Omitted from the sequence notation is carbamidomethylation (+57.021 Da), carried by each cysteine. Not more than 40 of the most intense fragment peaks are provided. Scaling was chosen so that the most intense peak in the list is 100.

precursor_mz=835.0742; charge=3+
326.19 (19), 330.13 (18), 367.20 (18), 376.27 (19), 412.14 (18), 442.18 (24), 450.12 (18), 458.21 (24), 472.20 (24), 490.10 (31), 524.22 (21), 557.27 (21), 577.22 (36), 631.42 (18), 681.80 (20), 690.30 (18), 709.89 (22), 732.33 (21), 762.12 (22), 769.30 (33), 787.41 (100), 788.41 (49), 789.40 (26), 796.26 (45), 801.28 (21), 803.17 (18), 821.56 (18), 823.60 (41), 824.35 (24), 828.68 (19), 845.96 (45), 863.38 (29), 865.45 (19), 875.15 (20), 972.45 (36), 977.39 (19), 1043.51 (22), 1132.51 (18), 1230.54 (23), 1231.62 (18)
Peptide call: QSNCIESIEAINTAGQPLSQSQK
Confidence in the match: 0.90
Close rivals: none
Molecular formula: C102H171N31O40S | Calculated monoisotopic mass: 2502.2020 Da | Precursor error: -0.5 ppm | Explained intensity: 40% | Bonds covered: 10 of 22 | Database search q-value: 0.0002 | From protein: Methyltransferase type 11 (Tery_1479, Q115Q6) | Protein positions: 888-910 | Measured neutral mass: 2502.201 Da | Residues whose order the peaks leave open: Q1-N3, I5-E6, S7-A10, I11-T13, S19-K23
Fragment matches:
y7: 787.41
y7+i: 788.41
y5: 577.22
y9: 972.45
b4: 490.10
y8(2+): 458.21
y4-H2O or b4-H2O: 472.20
y10: 1043.51
b7-H2O: 801.28
b6: 732.33
b3: 330.13
y6: 690.30
b10: 1132.51

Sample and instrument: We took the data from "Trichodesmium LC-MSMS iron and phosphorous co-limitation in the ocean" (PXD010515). Material from Trichodesmium erythraeum IMS101 was analysed. Sample details: strain: IMS101. Peptides were produced with trypsin as the protease. Data were collected on Orbitrap Fusion. The fragment scans are low resolution (about ±0.5 m/z).